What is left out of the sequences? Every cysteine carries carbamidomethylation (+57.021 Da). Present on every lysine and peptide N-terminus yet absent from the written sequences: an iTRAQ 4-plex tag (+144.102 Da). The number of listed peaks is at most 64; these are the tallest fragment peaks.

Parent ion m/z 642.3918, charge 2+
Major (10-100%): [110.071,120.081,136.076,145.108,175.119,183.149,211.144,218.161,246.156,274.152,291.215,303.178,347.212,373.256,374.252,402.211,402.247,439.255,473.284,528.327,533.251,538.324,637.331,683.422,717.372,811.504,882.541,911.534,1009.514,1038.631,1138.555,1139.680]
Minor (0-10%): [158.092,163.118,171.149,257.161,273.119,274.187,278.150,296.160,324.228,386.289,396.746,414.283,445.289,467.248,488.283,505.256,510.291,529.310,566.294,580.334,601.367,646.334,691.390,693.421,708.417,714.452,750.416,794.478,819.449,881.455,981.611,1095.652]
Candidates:
#1 TGVAPIIDVVR, probability 99%
Modified residues: only the fixed ones
Formula: C55[13C]3H102N15[15N]O16
Calculated monoisotopic mass: 1282.7731 Da
Mass error: -3.1 ppm
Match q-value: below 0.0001
Protein's organism: Mus musculus
Precursor neutral mass: 1282.769 Da
Residues the ladder does not order: none
Peak assignments: 811.50 y7+ | 175.12 y1+ | 373.26 y3+ | 402.25 b3+ | 374.25 a3+ | 882.54 y8+ | 1038.63 y10+ | 473.28 b4+ | 439.26 internal-PIID | 145.11 cleaved tag | 246.16 b1+ | 218.16 a1+ | 303.18 b2+ | 683.42 b6+ | 911.53 b8+ | 211.14 internal-PI | 183.15 internal-PI-CO | 538.32 internal-PIIDV | 158.09 y1-NH3+ | 981.61 y9+ | 601.37 y5+ | 274.19 y2+ | 488.28 y4+ | 257.16 y2-NH3+ | 714.45 y6+ | 324.23 internal-PII | 794.48 y7-NH3+ | 445.29 a4+

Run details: The material is from Mus musculus. Recorded for this sample: material: sperm; itraq mix: Cmtm4 knockout and wild type. Protease for the digest: trypsin. Measurements were performed with Q Exactive as the instrument.